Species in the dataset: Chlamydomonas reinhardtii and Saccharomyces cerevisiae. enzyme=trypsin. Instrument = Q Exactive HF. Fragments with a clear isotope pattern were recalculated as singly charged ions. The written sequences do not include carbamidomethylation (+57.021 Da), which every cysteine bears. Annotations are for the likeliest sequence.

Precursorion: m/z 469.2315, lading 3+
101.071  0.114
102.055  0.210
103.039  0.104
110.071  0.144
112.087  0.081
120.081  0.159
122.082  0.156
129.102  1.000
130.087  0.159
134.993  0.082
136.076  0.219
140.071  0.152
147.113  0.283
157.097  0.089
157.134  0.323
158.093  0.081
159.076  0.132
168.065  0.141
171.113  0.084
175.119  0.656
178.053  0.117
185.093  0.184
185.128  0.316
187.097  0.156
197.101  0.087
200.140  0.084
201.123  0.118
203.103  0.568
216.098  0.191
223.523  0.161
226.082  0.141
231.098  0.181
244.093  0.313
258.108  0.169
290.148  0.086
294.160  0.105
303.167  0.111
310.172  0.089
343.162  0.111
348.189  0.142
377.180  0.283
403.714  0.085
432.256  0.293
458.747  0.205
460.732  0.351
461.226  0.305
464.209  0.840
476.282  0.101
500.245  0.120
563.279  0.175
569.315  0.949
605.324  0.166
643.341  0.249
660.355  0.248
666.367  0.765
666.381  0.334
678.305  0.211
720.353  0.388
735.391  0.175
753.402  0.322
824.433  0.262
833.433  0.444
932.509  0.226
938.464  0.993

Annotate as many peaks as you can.
102.055	imm(E)
129.102	y1-18
130.087	y1-17
147.113	y1
203.103	a2
231.098	b2
294.160	y5-18(2+)
303.167	y5(2+)
348.189	y3
476.282	y4
605.324	y5
720.353	y6
833.433	y7
932.509	y8

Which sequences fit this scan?
TENEVLDEKNSK
Match confidence: high, 99%